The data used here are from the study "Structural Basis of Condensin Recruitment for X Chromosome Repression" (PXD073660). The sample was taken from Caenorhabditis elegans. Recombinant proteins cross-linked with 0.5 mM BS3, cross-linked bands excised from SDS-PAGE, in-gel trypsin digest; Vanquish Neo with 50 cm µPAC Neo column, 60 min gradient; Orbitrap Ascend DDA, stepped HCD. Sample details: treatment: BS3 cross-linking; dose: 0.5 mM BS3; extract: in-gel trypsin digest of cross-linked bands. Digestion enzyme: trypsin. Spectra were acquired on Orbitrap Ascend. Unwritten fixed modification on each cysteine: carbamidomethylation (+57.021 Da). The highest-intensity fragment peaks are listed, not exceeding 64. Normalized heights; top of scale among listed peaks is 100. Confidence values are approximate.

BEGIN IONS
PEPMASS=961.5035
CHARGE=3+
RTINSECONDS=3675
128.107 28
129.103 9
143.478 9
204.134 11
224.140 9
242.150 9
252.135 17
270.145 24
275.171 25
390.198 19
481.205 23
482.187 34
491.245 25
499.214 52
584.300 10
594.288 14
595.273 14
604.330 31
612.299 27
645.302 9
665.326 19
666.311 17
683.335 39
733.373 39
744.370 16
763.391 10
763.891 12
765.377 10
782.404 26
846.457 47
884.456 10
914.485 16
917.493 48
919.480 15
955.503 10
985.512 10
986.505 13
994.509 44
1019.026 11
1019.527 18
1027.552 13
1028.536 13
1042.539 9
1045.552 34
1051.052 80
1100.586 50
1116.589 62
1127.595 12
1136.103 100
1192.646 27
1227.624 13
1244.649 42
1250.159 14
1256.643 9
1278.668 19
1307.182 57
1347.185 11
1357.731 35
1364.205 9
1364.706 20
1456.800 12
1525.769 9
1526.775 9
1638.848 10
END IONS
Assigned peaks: no assignments
Candidates: no confident match